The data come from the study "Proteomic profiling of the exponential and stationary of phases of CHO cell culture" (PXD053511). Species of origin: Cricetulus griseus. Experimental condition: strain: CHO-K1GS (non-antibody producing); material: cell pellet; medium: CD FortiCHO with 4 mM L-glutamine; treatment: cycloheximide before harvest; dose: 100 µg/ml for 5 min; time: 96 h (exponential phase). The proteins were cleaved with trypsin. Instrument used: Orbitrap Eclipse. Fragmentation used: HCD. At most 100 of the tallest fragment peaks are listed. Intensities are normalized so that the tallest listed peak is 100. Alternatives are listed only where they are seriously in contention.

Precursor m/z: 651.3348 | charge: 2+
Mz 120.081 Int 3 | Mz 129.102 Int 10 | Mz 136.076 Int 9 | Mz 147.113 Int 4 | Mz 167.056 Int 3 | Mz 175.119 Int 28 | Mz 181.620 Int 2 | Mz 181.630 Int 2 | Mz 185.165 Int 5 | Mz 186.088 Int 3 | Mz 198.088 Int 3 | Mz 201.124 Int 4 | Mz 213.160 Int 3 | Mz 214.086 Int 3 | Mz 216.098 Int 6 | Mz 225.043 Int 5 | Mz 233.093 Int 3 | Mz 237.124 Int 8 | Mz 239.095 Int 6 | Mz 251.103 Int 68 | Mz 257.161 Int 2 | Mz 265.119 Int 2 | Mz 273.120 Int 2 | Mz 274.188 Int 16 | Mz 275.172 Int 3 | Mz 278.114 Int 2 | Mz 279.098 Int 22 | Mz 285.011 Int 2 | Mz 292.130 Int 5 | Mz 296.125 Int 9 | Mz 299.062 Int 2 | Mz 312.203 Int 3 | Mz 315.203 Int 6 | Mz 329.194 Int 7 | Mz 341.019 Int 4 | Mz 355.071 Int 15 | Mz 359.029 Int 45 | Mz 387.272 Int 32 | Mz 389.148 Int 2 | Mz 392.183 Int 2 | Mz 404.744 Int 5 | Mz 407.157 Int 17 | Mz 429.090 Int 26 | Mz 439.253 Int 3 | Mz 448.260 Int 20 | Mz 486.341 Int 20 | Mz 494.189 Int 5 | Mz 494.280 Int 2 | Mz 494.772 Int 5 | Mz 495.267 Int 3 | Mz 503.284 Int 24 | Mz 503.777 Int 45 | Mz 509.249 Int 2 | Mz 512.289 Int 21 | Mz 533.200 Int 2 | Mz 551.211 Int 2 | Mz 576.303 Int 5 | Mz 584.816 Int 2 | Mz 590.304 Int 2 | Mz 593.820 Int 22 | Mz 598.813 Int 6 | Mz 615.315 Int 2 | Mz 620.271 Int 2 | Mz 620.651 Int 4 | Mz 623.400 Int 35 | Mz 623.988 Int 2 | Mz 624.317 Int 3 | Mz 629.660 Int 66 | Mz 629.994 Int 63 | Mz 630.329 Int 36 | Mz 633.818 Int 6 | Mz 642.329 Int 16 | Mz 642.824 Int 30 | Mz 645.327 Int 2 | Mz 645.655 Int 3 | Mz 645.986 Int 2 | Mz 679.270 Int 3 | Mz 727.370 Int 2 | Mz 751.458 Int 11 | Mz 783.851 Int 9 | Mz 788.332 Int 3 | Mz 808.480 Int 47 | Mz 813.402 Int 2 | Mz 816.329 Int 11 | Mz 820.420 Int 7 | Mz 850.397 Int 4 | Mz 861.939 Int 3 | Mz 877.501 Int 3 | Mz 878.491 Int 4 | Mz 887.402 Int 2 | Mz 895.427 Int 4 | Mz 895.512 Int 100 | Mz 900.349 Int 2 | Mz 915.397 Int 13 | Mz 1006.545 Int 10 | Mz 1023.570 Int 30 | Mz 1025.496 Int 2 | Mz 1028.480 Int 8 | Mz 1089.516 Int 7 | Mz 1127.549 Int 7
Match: DYQSGQHVIVR, probability 99%
Modifications: none | Molecular formula: C56H88N18O18 | Monoisotopic mass: 1300.6524 Da | Cleavages seen: 10 of 10 | From protein: Vesicle-fusing ATPase (NSF, P18708) | Position in protein: 28-38 | Taxon: Cricetulus griseus | Stretches of unproven order: none
Peak identities:
- 136.08: Imm-Y
- 175.12: y1+
- 185.17: VI-CO internal
- 186.09: GQ internal
- 198.09: QS-H2O internal
- 213.16: VI internal
- 216.10: QS internal
- 251.10: a2+
- 257.16: y2-NH3+
- 273.12: QSG internal
- 274.19: y2+
- 279.10: b2+
- 292.13: YQ internal
- 312.20: y5++
- 387.27: y3+
- 389.15: b3-H2O+
- 404.74: y7++
- 407.16: b3+
- 439.25: y8-H2O++
- 448.26: y8++
- 486.34: y4+
- 494.19: b4+
- 503.28: y9-H2O++
- 503.78: y9-NH3++
- 512.29: y9++
- 533.20: b5-H2O+
- 551.21: b5+
- 584.82: y10-H2O++
- 593.82: y10++
- 623.40: y5+
- 642.33: prec-H2O++
- 642.82: prec-NH3++
- 679.27: b6+
- 751.46: y6+
- 788.33: a7+
- 808.48: y7+
- 816.33: b7+
- 877.50: y8-H2O+
- 878.49: y8-NH3+
- 887.40: a8+
- 895.51: y8+
- 915.40: b8+
- 1006.55: y9-NH3+
- 1023.57: y9+
- 1028.48: b9+
- 1127.55: b10+